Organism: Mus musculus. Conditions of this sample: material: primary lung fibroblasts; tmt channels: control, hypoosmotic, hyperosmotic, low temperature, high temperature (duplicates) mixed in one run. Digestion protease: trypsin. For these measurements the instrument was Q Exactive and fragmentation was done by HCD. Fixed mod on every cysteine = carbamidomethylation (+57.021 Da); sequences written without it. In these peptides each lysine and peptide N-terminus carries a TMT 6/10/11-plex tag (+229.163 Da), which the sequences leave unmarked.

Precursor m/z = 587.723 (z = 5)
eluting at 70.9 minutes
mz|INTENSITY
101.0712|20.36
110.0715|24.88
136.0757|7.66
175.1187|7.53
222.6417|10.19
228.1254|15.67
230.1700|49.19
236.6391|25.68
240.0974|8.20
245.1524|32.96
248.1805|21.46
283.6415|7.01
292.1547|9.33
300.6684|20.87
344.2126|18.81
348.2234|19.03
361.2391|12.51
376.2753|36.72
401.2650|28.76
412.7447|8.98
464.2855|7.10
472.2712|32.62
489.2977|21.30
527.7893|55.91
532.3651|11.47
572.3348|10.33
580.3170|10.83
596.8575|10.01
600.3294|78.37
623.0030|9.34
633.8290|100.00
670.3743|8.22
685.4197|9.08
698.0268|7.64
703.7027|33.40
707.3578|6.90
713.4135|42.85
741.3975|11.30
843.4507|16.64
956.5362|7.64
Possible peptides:
* NQQLINQQKDPDTEEYRK (99%)
Modified residues: only the fixed ones; Formula: C118[13C]12H211N32[15N]3O41; Backbone bonds with an ion: 12 of 17; Protein's organism: Mus musculus; Precursor neutral mass: 2933.579 Da
Fragment assignments: 101.0712 is immonium Q, 136.0757 is immonium Y, 230.1700 is cleaved tag, 344.2126 is b1, 348.2234 is y3++, 376.2753 is y1, 412.7447 is y4++, 472.2712 is b2, 527.7893 is y6++, 572.3348 is a3, 580.3170 is y10+++, 600.3294 is b3, 623.0030 is y11+++, 633.8290 is y8++, 685.4197 is a4, 703.7027 is y13+++, 713.4135 is b4, 741.3975 is y14+++